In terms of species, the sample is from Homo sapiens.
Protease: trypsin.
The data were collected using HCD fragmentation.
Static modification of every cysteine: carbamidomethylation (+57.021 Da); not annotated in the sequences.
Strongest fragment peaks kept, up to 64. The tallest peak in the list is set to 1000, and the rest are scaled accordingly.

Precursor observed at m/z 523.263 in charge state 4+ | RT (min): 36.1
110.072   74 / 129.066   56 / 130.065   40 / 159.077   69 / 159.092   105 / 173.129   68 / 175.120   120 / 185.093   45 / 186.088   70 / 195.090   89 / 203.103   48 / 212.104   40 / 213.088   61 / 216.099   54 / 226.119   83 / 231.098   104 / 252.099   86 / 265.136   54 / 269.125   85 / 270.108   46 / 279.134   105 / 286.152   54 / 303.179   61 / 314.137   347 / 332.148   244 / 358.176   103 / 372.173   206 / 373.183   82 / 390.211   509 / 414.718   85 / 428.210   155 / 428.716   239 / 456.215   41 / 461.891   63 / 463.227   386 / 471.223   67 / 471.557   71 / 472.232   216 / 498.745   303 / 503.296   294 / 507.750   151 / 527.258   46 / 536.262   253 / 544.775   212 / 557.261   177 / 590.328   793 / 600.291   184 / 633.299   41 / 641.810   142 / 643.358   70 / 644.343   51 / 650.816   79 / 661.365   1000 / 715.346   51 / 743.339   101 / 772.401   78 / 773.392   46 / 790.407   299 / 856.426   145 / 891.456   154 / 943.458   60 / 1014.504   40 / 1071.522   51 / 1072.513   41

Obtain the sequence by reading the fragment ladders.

The precursor is at m/z 523.263, its charge is 4+, and its neutral mass is 2089.023 Da.

y series | from C-terminus | start H2O + H+ (19.018):
y1 175.120: +156.102 = R
y2 303.179: +128.059 = Q
y3 390.211: +87.032 = S
y4 503.296: +113.085 = L/I
y5 590.328: +87.032 = S
y6 661.365: +71.037 = A
y7 790.407: +129.042 = E
y8 891.456: +101.049 = T
Gap from the last y ion to MH+: 1198.57 = residues not identified by this step

Series: b; read from: N-terminus; start: a proton (1.007):
b2 195.090: +194.083 = a gap, perhaps G + H
b3 332.148: +137.058 = H
b5 557.261: +225.113 = a gap, perhaps P + Q
b6 743.339: +186.078 = W
b7 856.426: +113.087 = L/I
b8 943.458: +87.032 = S
b9 1014.504: +71.046 = A
b10 1071.522: +57.018 = G

The complement of y 891.456 lies 128.06 from b 1071.522: Q

The steps fix (194.083 Da)H(225.113 Da)WLSAGQTEASLSQR, where a mass stands for residues that they leave open. Any L could be I.

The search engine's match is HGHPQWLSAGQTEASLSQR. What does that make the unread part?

194.083 = HG (calculated 194.080)
225.113 = PQ (calculated 225.111)
The peptide's calculated mass is 2089.009 Da.

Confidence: 0.99
Annotation: 175.120 y1; 303.179 y2; 390.211 y3; 503.296 y4; 590.328 y5; 661.365 y6; 790.407 y7; 891.456 y8; 195.090 b2; 332.148 b3; 557.261 b5; 279.134 b5²⁺; 743.339 b6; 372.173 b6²⁺; 856.426 b7; 428.716 b7²⁺; 943.458 b8; 472.232 b8²⁺; 1014.504 b9; 507.750 b9²⁺; 1071.522 b10; 536.262 b10²⁺; 600.291 b11²⁺; 650.816 b12²⁺; 286.152 y2-NH3; 373.183 y3-NH3; 643.358 y6-H2O; 644.343 y6-NH3; 772.401 y7-H2O; 314.137 b3-H2O; 463.227 b8-H2O²⁺; 498.745 b9-H2O²⁺; 527.258 b10-H2O²⁺; 641.810 b12-H2O²⁺; 715.346 a6; 129.066 AG internal; 159.077 SA internal; 186.088 GQ internal; 203.103 TE-CO internal; 213.088 TE-H2O internal; 216.099 SQ internal; 226.119 PQ internal; 231.098 TE internal; 358.176 AGQT internal; 110.072 imm H; 159.092 imm W